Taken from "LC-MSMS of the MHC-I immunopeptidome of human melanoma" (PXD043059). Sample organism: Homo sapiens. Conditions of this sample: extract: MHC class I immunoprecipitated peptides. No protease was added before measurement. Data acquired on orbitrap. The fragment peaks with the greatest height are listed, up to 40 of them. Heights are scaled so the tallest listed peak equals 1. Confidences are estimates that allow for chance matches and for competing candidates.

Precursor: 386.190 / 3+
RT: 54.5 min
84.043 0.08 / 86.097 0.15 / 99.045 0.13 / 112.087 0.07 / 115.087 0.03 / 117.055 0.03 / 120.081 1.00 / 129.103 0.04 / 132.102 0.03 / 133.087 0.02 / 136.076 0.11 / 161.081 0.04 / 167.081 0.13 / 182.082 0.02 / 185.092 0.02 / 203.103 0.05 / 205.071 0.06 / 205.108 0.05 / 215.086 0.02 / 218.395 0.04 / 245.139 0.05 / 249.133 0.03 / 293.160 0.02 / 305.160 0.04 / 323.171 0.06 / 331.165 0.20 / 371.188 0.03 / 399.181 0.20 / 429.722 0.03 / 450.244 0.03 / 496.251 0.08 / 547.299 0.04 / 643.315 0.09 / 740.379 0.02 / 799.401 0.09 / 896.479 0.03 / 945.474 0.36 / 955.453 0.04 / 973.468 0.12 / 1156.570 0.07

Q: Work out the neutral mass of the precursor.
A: Applying (m/z − 1.00728) × 3 yields 1155.548 Da.

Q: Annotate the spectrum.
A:
- 496.251: y4
- 643.315: y5
- 740.379: y6
- 896.479: y7
- 331.165: b5(2+)
- 399.181: b3-H2O
- 799.401: b6-H2O
- 973.468: b8-H2O
- 1156.570: prec
- 112.087: imm. R-NH3
- 120.081: imm. F

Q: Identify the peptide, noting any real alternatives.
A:
1. EMRPFRSSF 98%

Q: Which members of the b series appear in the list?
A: b5.

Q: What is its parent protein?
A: Actin-related protein 5 (ACTR5, Q9H9F9), residues 513 to 521.

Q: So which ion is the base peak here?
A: The ion imm. F accounts for m/z 120.081: the immonium ion of phenylalanine.

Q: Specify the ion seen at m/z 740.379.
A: m/z 740.379 is identified as y6, representing the last 6 residues (PFRSSF), charge 1+.